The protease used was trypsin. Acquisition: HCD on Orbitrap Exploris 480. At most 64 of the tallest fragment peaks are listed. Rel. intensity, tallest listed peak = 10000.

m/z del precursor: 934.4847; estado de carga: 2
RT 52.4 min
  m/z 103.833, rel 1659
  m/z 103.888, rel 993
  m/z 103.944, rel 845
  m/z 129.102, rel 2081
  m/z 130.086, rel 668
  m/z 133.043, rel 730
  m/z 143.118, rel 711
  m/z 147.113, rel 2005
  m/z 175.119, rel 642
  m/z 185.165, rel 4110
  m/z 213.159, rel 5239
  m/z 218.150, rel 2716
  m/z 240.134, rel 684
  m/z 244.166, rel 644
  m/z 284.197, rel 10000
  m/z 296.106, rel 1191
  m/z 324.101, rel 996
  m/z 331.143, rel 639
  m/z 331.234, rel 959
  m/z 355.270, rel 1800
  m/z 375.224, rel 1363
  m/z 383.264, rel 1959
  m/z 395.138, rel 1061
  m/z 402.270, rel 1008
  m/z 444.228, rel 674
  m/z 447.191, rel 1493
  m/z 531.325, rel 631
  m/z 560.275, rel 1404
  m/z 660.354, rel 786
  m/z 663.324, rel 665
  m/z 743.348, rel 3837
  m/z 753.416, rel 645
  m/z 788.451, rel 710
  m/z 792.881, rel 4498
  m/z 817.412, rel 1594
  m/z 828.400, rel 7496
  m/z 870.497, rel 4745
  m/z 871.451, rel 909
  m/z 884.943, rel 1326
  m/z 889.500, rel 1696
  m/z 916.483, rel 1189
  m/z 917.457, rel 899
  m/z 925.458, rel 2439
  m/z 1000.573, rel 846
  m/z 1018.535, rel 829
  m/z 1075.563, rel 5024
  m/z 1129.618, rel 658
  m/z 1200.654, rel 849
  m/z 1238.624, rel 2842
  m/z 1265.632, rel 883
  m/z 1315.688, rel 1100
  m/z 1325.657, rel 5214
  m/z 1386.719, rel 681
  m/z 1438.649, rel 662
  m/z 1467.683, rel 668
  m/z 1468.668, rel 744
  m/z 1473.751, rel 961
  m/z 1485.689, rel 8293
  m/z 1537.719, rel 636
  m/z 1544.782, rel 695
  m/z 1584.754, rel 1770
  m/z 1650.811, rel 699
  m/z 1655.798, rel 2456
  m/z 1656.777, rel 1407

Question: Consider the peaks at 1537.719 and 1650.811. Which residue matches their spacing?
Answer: For a gap of 113.092, the match is leucine or isoleucine (L/I), with residue mass 113.084.

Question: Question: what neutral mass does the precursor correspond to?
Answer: Applying (m/z − 1.00728) × 2 yields 1866.955 Da.

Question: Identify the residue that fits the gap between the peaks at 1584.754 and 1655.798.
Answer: The interval measures 71.044 and matches alanine (A), residue mass 71.037.

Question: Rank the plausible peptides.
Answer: VIAVC[Carbamidomethyl]SYGETKEEALAK
Estimated confidence: 0.90

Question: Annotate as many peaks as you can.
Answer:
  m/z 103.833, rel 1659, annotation none
  m/z 103.888, rel 993, annotation none
  m/z 103.944, rel 845, annotation none
  m/z 129.102, rel 2081, annotation y1-H2O
  m/z 130.086, rel 668, annotation y1-NH3
  m/z 133.043, rel 730, annotation imm C(cam)
  m/z 143.118, rel 711, annotation none
  m/z 147.113, rel 2005, annotation y1
  m/z 175.119, rel 642, annotation none
  m/z 185.165, rel 4110, annotation a2
  m/z 213.159, rel 5239, annotation b2
  m/z 218.150, rel 2716, annotation y2
  m/z 240.134, rel 684, annotation none
  m/z 244.166, rel 644, annotation none
  m/z 284.197, rel 10000, annotation b3
  m/z 296.106, rel 1191, annotation none
  m/z 324.101, rel 996, annotation none
  m/z 331.143, rel 639, annotation internal-AVC[Carbamidomethyl]
  m/z 331.234, rel 959, annotation y3
  m/z 355.270, rel 1800, annotation a4
  m/z 375.224, rel 1363, annotation none
  m/z 383.264, rel 1959, annotation b4
  m/z 395.138, rel 1061, annotation none
  m/z 402.270, rel 1008, annotation y4
  m/z 444.228, rel 674, annotation internal-IAVC[Carbamidomethyl]
  m/z 447.191, rel 1493, annotation none
  m/z 531.325, rel 631, annotation none
  m/z 560.275, rel 1404, annotation none
  m/z 660.354, rel 786, annotation y6
  m/z 663.324, rel 665, annotation none
  m/z 743.348, rel 3837, annotation y13(2+)
  m/z 753.416, rel 645, annotation none
  m/z 788.451, rel 710, annotation y7
  m/z 792.881, rel 4498, annotation y14(2+)
  m/z 817.412, rel 1594, annotation none
  m/z 828.400, rel 7496, annotation y15(2+)
  m/z 870.497, rel 4745, annotation none
  m/z 871.451, rel 909, annotation none
  m/z 884.943, rel 1326, annotation y16(2+)
  m/z 889.500, rel 1696, annotation y8
  m/z 916.483, rel 1189, annotation none
  m/z 917.457, rel 899, annotation none
  m/z 925.458, rel 2439, annotation none
  m/z 1000.573, rel 846, annotation none
  m/z 1018.535, rel 829, annotation y9
  m/z 1075.563, rel 5024, annotation y10
  m/z 1129.618, rel 658, annotation none
  m/z 1200.654, rel 849, annotation none
  m/z 1238.624, rel 2842, annotation y11
  m/z 1265.632, rel 883, annotation none
  m/z 1315.688, rel 1100, annotation none
  m/z 1325.657, rel 5214, annotation y12
  m/z 1386.719, rel 681, annotation none
  m/z 1438.649, rel 662, annotation none
  m/z 1467.683, rel 668, annotation y13-H2O
  m/z 1468.668, rel 744, annotation y13-NH3
  m/z 1473.751, rel 961, annotation none
  m/z 1485.689, rel 8293, annotation y13
  m/z 1537.719, rel 636, annotation b14
  m/z 1544.782, rel 695, annotation none
  m/z 1584.754, rel 1770, annotation y14
  m/z 1650.811, rel 699, annotation b15
  m/z 1655.798, rel 2456, annotation y15
  m/z 1656.777, rel 1407, annotation none

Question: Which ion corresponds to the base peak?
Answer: m/z 284.197 represents b3, namely the first 3 residues (VIA), charge 1+.